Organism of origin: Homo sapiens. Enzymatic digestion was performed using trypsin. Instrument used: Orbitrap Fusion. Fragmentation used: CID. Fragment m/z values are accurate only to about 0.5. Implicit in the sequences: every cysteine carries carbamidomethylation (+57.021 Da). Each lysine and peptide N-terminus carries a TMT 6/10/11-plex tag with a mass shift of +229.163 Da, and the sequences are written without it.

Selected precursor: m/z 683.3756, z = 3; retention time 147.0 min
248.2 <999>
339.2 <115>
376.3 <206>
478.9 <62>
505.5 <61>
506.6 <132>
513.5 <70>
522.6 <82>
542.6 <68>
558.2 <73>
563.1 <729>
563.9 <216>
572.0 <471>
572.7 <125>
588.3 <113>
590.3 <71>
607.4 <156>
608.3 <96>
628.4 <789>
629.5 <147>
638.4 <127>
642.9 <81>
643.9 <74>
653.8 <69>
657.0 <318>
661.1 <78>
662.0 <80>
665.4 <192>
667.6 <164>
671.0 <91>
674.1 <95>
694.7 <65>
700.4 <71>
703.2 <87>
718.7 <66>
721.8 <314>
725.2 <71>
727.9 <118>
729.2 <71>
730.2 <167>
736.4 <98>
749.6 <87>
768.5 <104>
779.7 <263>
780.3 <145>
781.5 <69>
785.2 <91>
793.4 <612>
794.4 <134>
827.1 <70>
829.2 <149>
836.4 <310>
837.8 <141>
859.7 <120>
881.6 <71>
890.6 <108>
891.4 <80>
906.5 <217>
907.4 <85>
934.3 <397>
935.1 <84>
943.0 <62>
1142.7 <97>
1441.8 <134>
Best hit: TIQQLETVLGEPLQSY
Confidence in the match: 90%
Molecular formula: C89[13C]4H151N20[15N]O30 | Error: +0.5 ppm | Bonds covered: 8 of 15 | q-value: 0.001 | Taxon: Homo sapiens | Specificity: one end was not made by the enzyme
Peak annotations: 522.6 is b7^2, 563.1 is b8-18^2, 572.0 is b8^2, 590.3 is y5-17, 607.4 is y5, 628.4 is b9^2, 657.0 is b10^2, 700.4 is b4, 721.8 is b11^2, 736.4 is y6, 793.4 is y7, 794.4 is y7 M+1, 881.6 is b14-18^2, 890.6 is b14^2, 906.5 is y8, 907.4 is y8 M+1, 934.3 is b15^2, 1142.7 is b8, 1441.8 is b11